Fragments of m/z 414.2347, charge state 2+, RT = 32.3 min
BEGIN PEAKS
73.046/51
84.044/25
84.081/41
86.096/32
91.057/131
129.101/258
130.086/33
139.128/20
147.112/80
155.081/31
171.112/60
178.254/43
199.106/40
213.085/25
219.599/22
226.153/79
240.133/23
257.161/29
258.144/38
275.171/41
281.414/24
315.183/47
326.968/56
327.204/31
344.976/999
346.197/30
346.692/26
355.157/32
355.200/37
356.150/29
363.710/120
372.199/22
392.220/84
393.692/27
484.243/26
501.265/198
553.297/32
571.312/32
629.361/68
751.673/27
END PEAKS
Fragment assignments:
- 147.112: y1+
- 275.171: y2+
- 501.265: y4+
- 629.361: y5+
- 315.183: y5++
- 363.710: y6++
- 199.106: b2+
- 327.204: b3+
- 553.297: b5+
- 129.101: y1-H2O+
- 130.086: y1-NH3+
- 257.161: y2-H2O+
- 258.144: y2-NH3+
- 484.243: y4-NH3+
- 355.200: y6-NH3++
- 171.112: a2+
- 84.044: imm E-H2O
- 84.081: imm K-NH3
Peptide call: TPKPEQK
Conf.: 98%
Modified residues: none
Theoretical neutral mass: 826.4549 Da
Mass error: -0.0 ppm
Termini: one end was not made by the enzyme

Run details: Conditions of this sample: organism: Saccharomyces cerevisiae. Enzymatic digestion was performed using trypsin. Fragmentation was carried out by HCD.